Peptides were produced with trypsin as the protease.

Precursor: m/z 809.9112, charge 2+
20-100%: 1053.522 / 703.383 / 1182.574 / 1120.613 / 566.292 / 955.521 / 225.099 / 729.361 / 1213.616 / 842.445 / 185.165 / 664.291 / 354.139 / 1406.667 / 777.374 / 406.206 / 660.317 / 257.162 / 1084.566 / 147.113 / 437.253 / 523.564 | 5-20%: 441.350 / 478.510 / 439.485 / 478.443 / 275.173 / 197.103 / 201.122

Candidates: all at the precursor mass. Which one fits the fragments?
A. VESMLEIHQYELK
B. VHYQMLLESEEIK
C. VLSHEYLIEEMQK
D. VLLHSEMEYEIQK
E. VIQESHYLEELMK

Choose C, VLSHEYLIEEMQK. Compare the matched b and y ions: 1 for A, 1 for B, 16 for C, 3 for D and 2 for E.

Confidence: very strong, 99%
Assignments:
147.113 y1
275.173 y2
406.206 y3
664.291 y5
777.374 y6
1053.522 y8
1182.574 y9
660.317 y10(2+)
1406.667 y11
437.253 b4
566.292 b5
729.361 b6
842.445 b7
955.521 b8
1084.566 b9
1213.616 b10
257.162 y2-H2O
185.165 a2
197.103 internal-SH-CO
201.122 internal-LS
225.099 internal-SH
354.139 internal-SHE